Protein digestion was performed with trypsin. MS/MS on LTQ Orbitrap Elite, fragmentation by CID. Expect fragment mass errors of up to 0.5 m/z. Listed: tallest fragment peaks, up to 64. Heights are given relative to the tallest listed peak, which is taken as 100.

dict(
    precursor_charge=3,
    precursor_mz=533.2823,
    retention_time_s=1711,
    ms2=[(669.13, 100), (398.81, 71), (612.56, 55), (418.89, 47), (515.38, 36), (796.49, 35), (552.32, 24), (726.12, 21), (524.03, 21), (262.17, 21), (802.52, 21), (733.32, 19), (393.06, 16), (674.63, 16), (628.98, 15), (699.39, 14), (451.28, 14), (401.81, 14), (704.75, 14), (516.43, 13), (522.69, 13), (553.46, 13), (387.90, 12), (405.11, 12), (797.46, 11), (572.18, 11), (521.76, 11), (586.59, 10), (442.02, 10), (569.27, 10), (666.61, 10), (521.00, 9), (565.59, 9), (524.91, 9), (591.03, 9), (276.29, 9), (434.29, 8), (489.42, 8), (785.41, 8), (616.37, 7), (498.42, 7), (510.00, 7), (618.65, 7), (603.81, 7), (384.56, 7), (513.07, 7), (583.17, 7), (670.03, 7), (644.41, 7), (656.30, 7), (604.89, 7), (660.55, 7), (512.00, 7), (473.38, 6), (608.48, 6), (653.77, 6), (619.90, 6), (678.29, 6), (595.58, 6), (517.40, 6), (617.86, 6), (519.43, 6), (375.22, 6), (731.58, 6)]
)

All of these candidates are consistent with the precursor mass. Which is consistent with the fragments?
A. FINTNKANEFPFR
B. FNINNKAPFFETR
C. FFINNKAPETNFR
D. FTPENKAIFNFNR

Best fit: B
Counting the matched b and y ions gives 7 for A, 18 for B, 4 for C and 3 for D.

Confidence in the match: 0.99
Peak labels:
y11++: 669.13
y6++: 398.81
y10++: 612.56
y6+: 796.49
y4+: 552.32
y12++: 726.12
b9++: 524.03
b2+: 262.17
b7+: 802.52
y5+: 699.39
b7++: 401.81
y3+: 405.11
y6+ isotope: 797.46
y2+: 276.29
y7++: 434.29
b4+ or y8-H2O++: 489.42
y8++: 498.42
b3+: 375.22